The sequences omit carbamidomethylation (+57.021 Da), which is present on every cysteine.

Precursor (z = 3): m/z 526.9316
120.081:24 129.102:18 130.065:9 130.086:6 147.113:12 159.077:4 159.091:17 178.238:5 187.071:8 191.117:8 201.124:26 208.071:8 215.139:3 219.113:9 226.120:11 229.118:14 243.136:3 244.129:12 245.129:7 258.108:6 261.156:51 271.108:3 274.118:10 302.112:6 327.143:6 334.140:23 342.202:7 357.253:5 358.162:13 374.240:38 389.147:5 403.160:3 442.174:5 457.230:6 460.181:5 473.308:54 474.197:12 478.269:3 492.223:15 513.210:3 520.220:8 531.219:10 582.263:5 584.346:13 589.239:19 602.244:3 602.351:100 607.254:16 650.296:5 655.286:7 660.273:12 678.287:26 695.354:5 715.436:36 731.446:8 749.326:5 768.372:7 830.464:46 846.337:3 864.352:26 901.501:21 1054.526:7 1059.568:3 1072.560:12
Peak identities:
imm. F 120.081
y1-H2O+ 129.102
y1-NH3+ 130.086
y1+ 147.113
int. SA 159.077
imm. W 159.091
int. AD 187.071
a2+ 191.117
int. DI-CO 201.124
int. IE-CO 215.139
b2+ 219.113
int. DI 229.118
int. IE 243.136
y2-NH3+ 244.129
int. AAD 258.108
y2+ 261.156
int. WS 274.118
int. DW 302.112
b3+ 334.140
int. IEV 342.202
int. DIE 358.162
y3+ 374.240
int. DWS 389.147
int. DIEV 457.230
int. ADWS 460.181
y4+ 473.308
a4+ 492.223
b4+ 520.220
y5-H2O+ 584.346
b5-H2O+ 589.239
y5+ 602.351
b5+ 607.254
a6+ 650.296
b6-H2O+ 660.273
b6+ 678.287
y6+ 715.436
b7+ 749.326
y7+ 830.464
b8-H2O+ 846.337
b8+ 864.352
y8+ 901.501
y10+ 1059.568
Shortlist:
  FADWSAADIEVLNK | firm, 99%
Mods: none
Formula: C72H107N17O23
Mass error: +0.3 ppm
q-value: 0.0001
Precursor neutral mass: 1577.773 Da
Stretches of unproven order: F1-A2

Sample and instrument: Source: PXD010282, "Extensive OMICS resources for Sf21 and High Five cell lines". Species in the dataset: Spodoptera frugiperda and Trichoplusia ni. Conditions of this sample: strain: High Five; material: cells; extract: tryptic peptides, high pH reversed-phase prefractionated; method: MaxQuant Andromeda peak list, HCD FTMS. Peptides were generated by digestion with trypsin. Charge deconvolution was applied to those fragments whose charge was readable.